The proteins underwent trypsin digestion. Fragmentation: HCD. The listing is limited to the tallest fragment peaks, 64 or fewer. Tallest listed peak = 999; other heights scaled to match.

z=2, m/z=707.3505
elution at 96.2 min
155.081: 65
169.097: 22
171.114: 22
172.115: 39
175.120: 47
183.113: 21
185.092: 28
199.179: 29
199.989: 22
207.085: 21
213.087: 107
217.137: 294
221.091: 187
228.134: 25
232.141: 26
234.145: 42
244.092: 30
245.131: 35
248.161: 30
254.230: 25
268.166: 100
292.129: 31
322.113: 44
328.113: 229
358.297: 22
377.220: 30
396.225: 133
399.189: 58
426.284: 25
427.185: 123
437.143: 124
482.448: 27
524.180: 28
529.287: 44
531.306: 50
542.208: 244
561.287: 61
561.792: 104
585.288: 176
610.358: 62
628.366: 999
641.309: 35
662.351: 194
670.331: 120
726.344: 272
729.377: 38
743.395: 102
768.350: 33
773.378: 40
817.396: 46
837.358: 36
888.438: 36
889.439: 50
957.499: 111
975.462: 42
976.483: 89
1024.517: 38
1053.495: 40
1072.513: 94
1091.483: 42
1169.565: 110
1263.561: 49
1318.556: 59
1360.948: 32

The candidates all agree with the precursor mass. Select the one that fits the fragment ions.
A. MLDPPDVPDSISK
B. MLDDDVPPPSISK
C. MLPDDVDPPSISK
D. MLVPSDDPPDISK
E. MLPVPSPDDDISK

It's C: MLPDDVDPPSISK. For the b and y ions, the match counts are 6 for A, 6 for B, 9 for C, 4 for D and 5 for E.

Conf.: near certain
Assigned peaks:
217.137 → a2
234.145 → y2
245.131 → b2
328.113 → PDD internal
427.185 → PDDV internal
531.306 → y5
542.208 → PDDVD internal
585.288 → y11++
610.358 → y6-H2O
628.366 → y6
743.395 → y7
957.499 → y9
1072.513 → y10
1169.565 → y11